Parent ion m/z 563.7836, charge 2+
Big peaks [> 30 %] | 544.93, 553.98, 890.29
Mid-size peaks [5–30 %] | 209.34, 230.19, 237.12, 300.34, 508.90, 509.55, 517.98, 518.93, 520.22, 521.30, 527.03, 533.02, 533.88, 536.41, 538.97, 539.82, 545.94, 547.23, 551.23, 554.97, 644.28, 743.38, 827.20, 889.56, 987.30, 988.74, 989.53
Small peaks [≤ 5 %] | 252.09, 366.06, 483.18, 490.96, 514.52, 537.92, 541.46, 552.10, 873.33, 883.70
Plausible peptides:
* HVFVGGDDFK[+6.0201]	0.99
Theoretical neutral mass: 1125.5550 Da
Error: -2.1 ppm
Bonds covered: 5 of 9
Neutral mass: 1125.553 Da
Fragment matches:
890.29 → y8
827.20 → b8
237.12 → b2
300.34 → y2
644.28 → y6
989.53 → y9
743.38 → y7
873.33 → y8-17
483.18 → b4
366.06 → b3-18

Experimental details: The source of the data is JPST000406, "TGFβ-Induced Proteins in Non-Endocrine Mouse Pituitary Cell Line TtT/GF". Biological source: Mus musculus. Conditions of this sample: strain: TtT/GF; material: cultured cells; silac mix: vehicle (light) and TGFβ (heavy); fraction: fraction 6. Protease used: trypsin. Run on LTQ Orbitrap. Expect fragment mass errors of up to 0.5 m/z.